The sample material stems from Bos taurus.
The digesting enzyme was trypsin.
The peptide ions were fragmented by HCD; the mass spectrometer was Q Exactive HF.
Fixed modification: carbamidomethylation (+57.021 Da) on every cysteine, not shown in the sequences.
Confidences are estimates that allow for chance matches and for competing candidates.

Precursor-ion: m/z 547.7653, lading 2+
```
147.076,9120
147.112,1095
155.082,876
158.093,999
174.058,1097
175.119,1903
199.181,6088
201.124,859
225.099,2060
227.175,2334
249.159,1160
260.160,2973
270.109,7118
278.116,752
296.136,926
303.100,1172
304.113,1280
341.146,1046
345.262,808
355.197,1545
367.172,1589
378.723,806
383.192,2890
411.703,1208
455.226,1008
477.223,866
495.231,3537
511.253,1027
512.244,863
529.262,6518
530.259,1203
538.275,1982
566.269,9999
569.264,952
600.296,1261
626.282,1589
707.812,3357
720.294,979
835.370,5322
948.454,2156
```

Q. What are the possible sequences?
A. HSAAQAPGDLQ
Posterior probability: 99%

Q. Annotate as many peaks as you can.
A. y1 (147.076), y2 (260.160), y5 (529.262), y6 (600.296), b2 (225.099), b3 (296.136), b4 (367.172), b5 (495.231), b6 (566.269), b9 (835.370), b10 (948.454), y5-18 (511.253), b5-18 (477.223), a6 (538.275), internal PG (155.082), internal PGD (270.109), internal APGD (341.146), internal PGDL (383.192)

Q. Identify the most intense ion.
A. The peak at m/z 566.269 is b6: the first 6 residues (HSAAQA), charge 1+.

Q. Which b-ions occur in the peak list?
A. b2, b3, b4, b5, b6, b9 and b10.

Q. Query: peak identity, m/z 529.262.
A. For m/z 529.262, the assignment is y5: the last 5 residues (PGDLQ), charge 1+.